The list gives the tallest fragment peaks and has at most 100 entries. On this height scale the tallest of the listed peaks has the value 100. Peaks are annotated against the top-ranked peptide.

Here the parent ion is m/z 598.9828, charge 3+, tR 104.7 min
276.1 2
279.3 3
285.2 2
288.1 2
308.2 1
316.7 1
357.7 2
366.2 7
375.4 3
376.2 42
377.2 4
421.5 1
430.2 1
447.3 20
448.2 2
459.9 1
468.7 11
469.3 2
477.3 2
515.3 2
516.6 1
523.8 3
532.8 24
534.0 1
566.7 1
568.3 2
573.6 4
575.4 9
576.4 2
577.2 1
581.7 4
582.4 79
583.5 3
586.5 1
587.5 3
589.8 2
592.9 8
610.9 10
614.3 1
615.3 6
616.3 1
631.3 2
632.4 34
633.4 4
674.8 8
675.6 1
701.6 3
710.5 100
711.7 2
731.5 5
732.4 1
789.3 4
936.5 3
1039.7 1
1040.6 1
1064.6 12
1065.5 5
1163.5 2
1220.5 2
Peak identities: y1 +K(tmt) 376.2; y2 +A 447.3; y3 +Q 575.4; y3^2 288.1; y4 +G 632.4; y5 +V 731.5; y5^2 366.2; b5 789.3; b6 +F 936.5; b6^2 468.7; b7 +Q 1064.6; b7^2 532.8; b8^2 +V 582.4; b9^2 +G 610.9; b11^2 +QA 710.5; y4-NH3 615.3; b7-H2O^2 523.8; b11-H2O^2 701.6; prec-H2O^3 592.9; y1+i 377.2; y2+i 448.2; y3+i 576.4; y4-NH3+i 616.3; y4+i 633.4; y5+i 732.4; b7+i 1065.5
Leading candidate: (tmt)-SNNEDFQVGQAK(tmt) (prob. 99%)
Matched intensity: 86% | Precursor neutral mass: 1793.927 Da

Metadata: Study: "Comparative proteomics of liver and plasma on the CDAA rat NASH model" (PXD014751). The sample analysed here came from Rattus norvegicus. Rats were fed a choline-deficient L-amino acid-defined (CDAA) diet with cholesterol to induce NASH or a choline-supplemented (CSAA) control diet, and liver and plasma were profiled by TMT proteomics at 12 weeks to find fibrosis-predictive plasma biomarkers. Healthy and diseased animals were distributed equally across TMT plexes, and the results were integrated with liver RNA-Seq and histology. For digestion, trypsin was used. How were the spectra acquired? On Orbitrap Fusion Lumos, using CID. Fragments were measured at unit resolution, so match them within 0.5 m/z.